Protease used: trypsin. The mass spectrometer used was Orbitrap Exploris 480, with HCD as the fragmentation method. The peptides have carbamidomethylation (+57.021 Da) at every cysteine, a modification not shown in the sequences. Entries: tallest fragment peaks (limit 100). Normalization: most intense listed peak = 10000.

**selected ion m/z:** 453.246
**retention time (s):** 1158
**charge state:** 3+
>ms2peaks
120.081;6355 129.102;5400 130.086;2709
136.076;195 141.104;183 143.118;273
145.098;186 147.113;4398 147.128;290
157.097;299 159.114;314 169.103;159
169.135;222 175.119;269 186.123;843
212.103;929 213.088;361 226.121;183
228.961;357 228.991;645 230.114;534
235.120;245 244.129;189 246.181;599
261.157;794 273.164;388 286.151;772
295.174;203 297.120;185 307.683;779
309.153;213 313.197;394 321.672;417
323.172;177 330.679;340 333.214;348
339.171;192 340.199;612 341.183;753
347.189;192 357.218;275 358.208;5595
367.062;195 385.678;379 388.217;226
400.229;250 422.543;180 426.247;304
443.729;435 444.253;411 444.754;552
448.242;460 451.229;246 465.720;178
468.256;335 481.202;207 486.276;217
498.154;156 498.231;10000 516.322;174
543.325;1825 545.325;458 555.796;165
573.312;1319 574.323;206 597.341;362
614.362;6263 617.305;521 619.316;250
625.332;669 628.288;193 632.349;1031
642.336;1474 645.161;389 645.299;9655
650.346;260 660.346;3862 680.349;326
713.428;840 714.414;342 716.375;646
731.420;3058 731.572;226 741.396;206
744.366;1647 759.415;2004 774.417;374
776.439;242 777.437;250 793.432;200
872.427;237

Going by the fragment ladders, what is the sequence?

Since the precursor at m/z 453.246 has charge 3+, its neutral mass is 1356.716 Da.

y ions: C-terminus first, starting mass water plus a proton (19.018):
y1 147.113: +128.095 = K
y2 261.157: +114.044 = N
y3 358.208: +97.051 = P
y5 543.325: +185.117 = a gap (could be G + K, in either order)
y6 614.362: +71.037 = A
y7 713.428: +99.066 = V
From the last y ion to the whole peptide (MH+): 644.30 = unidentified residues

b ladder from the N-terminus, baseline proton = 1.007:
b2 286.151: +285.144 = a gap (could be E + R, or V + W, in either order)
b4 498.231: +212.080 = a gap (could be D + P, in either order)
b5 645.299: +147.068 = F
b6 744.366: +99.067 = V
b 872.427: +128.061 = a gap (could be Q, or A + G, in either order)

Between the cleavages of b 872.427 and y 543.325, by the precursor mass: 57.02 = G
Between the cleavages of b 872.427 and y 358.208, by the precursor mass: 128.10 = K

The steps fix <gap 285.144><gap 212.080>FVAGKPNK, where a mass stands for residues that they leave open.

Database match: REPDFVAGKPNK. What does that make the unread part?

RE accounts for the 285.144 gap (calc. 285.144).
PD accounts for the 212.080 gap (calc. 212.080).
The whole peptide comes to 1356.715 Da, against 1356.716 measured.

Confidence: 99%
Explained peaks:
  120.08 immonium F
  129.10 y1-H2O
  130.09 y1-NH3
  147.11 y1
  186.12 internal-GK
  212.10 internal-PN
  213.09 internal-PD
  244.13 y2-NH3
  261.16 y2
  286.15 b2
  307.68 y6++
  340.20 y3-H2O
  341.18 y3-NH3
  357.22 y7++
  358.21 y3
  481.20 b4-NH3
  498.23 b4
  543.33 y5
  597.34 y6-NH3
  614.36 y6
  617.31 a5
  645.30 b5
  713.43 y7
  716.38 a6
  744.37 b6
  872.43 b8
Probable second peptide in the scan: RVGPYSVK, charge 2, m/z 453.26; its peaks: y2 246.18, b3 313.20, y3 333.21, b5 573.31, y6 650.35, b6 660.35, b7 759.42